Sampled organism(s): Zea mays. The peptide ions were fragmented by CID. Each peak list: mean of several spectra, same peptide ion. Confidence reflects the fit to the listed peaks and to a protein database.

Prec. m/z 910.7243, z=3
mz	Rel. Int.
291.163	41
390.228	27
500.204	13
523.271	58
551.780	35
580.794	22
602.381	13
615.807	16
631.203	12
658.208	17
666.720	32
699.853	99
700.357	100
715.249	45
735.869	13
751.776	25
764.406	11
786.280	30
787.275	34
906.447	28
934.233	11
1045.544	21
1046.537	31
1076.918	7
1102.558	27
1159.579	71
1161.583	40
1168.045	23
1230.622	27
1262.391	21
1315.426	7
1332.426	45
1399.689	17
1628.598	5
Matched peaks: 291.163 [y3] | 390.228 [y4] | 602.381 [y6] | 1045.544 [y9] | 523.271 [y9++] | 1102.558 [y10] | 551.780 [y10++] | 1159.579 [y11] | 1230.622 [y12] | 615.807 [y12++] | 699.853 [y14++] | 500.204 [b7] | 787.275 [b10] | 1332.426 [b15] | 1628.598 [b19] | 700.357 [y14++ M+1]
Candidate peptides:
1. AGAGAGDGDDEDDDAPAAGGPWC(cam)LVVGSK | 90%
Molecular formula: C112H168N32O46S | Calculated monoisotopic mass: 2729.1511 Da | Order not shown by the fragments: A1-D7, G8-D10, E11-A15, P16-A17, P21-C23, L24-V25, G27-K29